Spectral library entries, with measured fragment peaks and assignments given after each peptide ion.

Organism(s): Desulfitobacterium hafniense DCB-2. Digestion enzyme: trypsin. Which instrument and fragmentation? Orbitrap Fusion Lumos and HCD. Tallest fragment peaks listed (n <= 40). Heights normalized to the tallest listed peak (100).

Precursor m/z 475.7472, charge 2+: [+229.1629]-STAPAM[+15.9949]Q
[101.071 4] "imm. Q",
[116.071 3],
[138.056 6],
[141.103 4] "AP-CO internal",
[147.077 27] "y_1",
[165.070 3],
[169.098 7] "AP internal",
[175.120 3],
[178.252 10],
[185.057 7],
[202.083 3],
[213.088 4],
[219.081 3] "AM[+15.9949] internal",
[230.115 12] "y_2-CH4SO",
[230.171 10] "cleaved tag",
[259.076 5],
[270.146 4] "TAP internal",
[289.209 3] "a_1",
[293.675 3],
[294.113 12] "y_2",
[316.134 5] "PAM[+15.9949] internal",
[317.204 11] "b_1",
[374.226 4],
[379.226 5],
[390.258 7] "a_2",
[398.206 5] "y_4-CH4SO",
[400.242 6] "b_2-H2O",
[417.268 4],
[418.252 27] "b_2",
[435.235 4],
[443.749 4] "prec-CH4SO++",
[445.264 7],
[461.295 20] "a_3",
[471.280 7] "b_3-H2O",
[489.290 100] "b_3",
[586.343 12] "b_4",
[629.386 29] "a_5",
[633.381 3],
[657.381 66] "b_5",
[740.418 5] "b_6-CH4SO"
Match confidence: 99%

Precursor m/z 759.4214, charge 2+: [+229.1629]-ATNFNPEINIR
[175.120 46] "y_1",
[178.255 19],
[188.160 11],
[199.108 15] "PE-CO internal",
[200.140 11] "IN-CO internal",
[227.103 30] "PE internal",
[228.135 10] "IN internal",
[230.171 100] "cleaved tag",
[262.120 10] "NF internal",
[271.177 11] "y_2-NH3",
[273.213 24] "a_1",
[301.209 24] "b_1",
[340.188 11] "PEI internal",
[376.277 25],
[385.221 14] "y_3-NH3",
[402.256 13] "b_2",
[416.251 12],
[454.231 17] "NPEI internal",
[475.346 11],
[476.350 13],
[515.332 28] "y_4",
[516.300 42] "b_3",
[530.339 23],
[601.375 16],
[635.374 22] "a_4",
[663.368 30] "b_4",
[702.424 14],
[741.428 32] "y_6",
[749.417 18] "a_5",
[777.411 77] "b_5",
[838.445 12] "y_7-NH3",
[855.470 17] "y_7",
[1002.537 12] "y_8",
[1003.508 30] "b_7",
[1116.584 19] "b_8",
[1217.630 20] "y_10",
[1288.666 14],
[1359.702 38],
[1360.702 51],
[1362.712 27]
Match confidence: 99%